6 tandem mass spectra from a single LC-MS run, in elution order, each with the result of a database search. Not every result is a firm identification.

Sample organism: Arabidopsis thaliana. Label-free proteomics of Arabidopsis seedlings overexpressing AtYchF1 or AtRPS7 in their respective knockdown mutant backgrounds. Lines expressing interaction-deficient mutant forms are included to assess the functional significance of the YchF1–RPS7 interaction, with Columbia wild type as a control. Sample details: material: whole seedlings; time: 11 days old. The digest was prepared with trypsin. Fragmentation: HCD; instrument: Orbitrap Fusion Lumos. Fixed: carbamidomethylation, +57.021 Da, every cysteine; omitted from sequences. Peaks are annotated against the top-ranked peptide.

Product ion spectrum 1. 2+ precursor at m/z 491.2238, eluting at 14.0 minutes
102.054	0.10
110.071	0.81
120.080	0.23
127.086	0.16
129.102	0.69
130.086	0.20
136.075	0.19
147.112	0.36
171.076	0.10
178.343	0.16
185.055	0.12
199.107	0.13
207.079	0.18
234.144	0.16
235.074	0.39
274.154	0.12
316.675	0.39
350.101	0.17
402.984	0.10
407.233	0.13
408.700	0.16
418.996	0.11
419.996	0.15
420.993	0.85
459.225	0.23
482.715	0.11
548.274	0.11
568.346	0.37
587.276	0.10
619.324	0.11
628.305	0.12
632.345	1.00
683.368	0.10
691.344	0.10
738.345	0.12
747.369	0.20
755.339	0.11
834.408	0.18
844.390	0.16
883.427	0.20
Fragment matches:
* 147.112 = y1 +K
* 407.233 = y3 +M[Oxidation]I
* 632.345 = y5 +PQ
* 316.675 = y5^2+
* 747.369 = y6 +D
* 834.408 = y7 +S
* 235.074 = b2 +M[Oxidation]S
* 350.101 = b3 +D
* 129.102 = y1-18
* 130.086 = y1-17
* 568.346 = y5-64
* 683.368 = y6-64
* 408.700 = y7-18^2+
* 171.076 = b2-64
* 207.079 = a2
* 459.225 = prec-64^2+
* 482.715 = prec-17^2+
Candidates:
* M[Oxidation]SDPQM[Oxidation]IK	near certain, 99%
Error: +2.4 ppm

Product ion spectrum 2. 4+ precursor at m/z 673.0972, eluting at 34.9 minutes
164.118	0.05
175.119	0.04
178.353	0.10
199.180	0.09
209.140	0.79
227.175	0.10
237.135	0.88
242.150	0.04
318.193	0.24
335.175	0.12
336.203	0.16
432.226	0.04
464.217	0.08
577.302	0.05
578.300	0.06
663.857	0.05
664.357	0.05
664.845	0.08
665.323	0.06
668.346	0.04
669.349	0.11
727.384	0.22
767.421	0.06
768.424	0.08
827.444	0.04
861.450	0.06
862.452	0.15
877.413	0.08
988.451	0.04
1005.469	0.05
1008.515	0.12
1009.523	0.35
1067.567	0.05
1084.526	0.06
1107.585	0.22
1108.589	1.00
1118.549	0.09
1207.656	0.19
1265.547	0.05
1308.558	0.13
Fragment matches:
* 175.119 = y1 +R
* 669.349 = y5
* 335.175 = y5^2+
* 727.384 = y12^2+
* 827.444 = y14^2+ +SI
Candidates:
* LSKDQSDYVSIPIEGPYKPPHYR	toss-up, 60%
Likely interfering peptide: HVVFGQVIEGMK/2 at m/z 672.36, with b2 237.135, b3 336.203, y4 464.217, y5 577.302, b7 767.421, y8 861.450, y9 1008.515, y10 1107.585

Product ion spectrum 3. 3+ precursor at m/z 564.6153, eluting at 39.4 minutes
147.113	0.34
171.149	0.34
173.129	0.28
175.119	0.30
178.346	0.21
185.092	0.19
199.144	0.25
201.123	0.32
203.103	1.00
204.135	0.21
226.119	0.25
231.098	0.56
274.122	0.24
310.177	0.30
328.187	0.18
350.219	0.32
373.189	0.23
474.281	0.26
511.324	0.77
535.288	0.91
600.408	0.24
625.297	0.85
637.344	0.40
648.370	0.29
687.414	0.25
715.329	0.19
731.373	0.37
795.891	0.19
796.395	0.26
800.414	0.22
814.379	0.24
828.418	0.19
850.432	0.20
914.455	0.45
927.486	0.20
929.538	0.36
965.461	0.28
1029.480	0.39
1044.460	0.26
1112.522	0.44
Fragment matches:
* 147.113 = y1 +K
* 310.177 = y2 +Y
* 535.288 = y4 +PQ
* 648.370 = y5 +L
* 850.432 = y7 +SD
* 965.461 = y8 +D
* 1112.522 = y9 +F
* 625.297 = y10^2+ +H
* 731.373 = y12^2+ +LV
* 795.891 = y13^2+ +E
* 231.098 = b2 +TE
* 1044.460 = b9
* 203.103 = a2
* 226.119 = int PQ
* 350.219 = int LVH
* 796.395 = y13^2+ 13C
Candidates:
* TELVHFDSDLPQYK	near certain, 99%
Error: +2.3 ppm

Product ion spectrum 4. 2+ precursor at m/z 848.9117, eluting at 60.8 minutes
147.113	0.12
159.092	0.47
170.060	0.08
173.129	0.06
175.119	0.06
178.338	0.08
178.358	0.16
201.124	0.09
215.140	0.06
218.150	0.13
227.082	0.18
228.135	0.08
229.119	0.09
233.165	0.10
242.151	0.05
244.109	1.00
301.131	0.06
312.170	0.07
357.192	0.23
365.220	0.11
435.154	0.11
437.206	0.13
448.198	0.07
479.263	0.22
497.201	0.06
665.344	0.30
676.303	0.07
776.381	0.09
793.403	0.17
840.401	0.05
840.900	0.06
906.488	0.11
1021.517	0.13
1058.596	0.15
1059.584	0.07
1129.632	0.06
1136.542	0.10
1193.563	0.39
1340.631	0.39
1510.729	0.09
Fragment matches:
* 147.113 = y1 +K
* 218.150 = y2 +A
* 365.220 = y3 +F
* 479.263 = y4 +N
* 665.344 = y5 +W
* 793.403 = y6 +Q
* 906.488 = y7 +I
* 1021.517 = y8 +D
* 1136.542 = y9 +D
* 1193.563 = y10 +G
* 1340.631 = y11 +F
* 1510.729 = y13 +GI
* 244.109 = b2 +WG
* 357.192 = b3 +I
* 201.124 = y2-17
* 776.381 = y6-17
* 840.401 = prec-17^2+
* 229.119 = int DI
* 242.151 = int IQ
* 301.131 = int WN
* 435.154 = int FGDD
* 448.198 = int WNF
* 159.092 = imm. W
* 840.900 = prec-17^2+ 13C
Candidates:
* WGIFGDDIQWNFAK	near certain, 99%
Error: +2.5 ppm

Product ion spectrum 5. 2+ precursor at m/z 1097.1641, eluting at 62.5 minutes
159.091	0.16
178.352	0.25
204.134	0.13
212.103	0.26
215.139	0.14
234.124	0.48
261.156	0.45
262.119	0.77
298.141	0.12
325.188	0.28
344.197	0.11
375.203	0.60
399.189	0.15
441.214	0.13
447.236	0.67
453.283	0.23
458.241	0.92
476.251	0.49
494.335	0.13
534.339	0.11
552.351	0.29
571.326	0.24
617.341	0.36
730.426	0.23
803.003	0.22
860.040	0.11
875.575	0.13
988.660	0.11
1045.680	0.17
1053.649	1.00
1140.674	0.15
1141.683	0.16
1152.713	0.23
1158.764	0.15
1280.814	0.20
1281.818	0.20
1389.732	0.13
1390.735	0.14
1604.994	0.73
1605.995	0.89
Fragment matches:
* 204.134 = y2 +GK
* 261.156 = y3 +G
* 447.236 = y4 +W
* 617.341 = y6 +GI
* 730.426 = y7 +L
* 1053.649 = y10 +PLI
* 1152.713 = y11 +V
* 1280.814 = y12 +K
* 1604.994 = y15 +PNI
* 803.003 = y15^2+
* 262.119 = b2 +NF
* 375.203 = b3 +L
* 476.251 = b4 +T
* 1140.674 = b10
* 458.241 = b4-18
* 571.326 = b5-18
* 234.124 = a2
* 212.103 = int PN
* 215.139 = int LT
* 325.188 = int LPN
* 453.283 = int PNIK
* 494.335 = int PLILG
* 552.351 = int PNIKV
* 159.091 = imm. W
* 1141.683 = b10 13C
* 1281.818 = y12 13C
* 1605.995 = y15 13C
Candidates:
* NFLTLPNIKVPLILGIWGGK	near certain, 99%
Error: +2.3 ppm

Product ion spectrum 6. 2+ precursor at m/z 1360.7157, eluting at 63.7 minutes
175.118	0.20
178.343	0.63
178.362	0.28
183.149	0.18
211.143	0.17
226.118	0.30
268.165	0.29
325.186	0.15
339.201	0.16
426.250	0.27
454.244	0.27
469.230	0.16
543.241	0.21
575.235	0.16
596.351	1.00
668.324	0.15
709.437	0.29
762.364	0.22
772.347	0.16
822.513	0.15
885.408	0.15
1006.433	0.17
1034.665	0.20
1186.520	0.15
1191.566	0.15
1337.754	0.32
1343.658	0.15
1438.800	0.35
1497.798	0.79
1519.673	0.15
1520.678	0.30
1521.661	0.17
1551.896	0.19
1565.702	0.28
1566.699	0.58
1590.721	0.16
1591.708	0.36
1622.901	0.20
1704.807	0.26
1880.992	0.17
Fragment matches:
* 175.118 = y1 +R
* 1497.798 = y12
* 543.241 = b6
Candidates:
* GDLGAELPIEEVPILQEEIINLCR	toss-up, 60%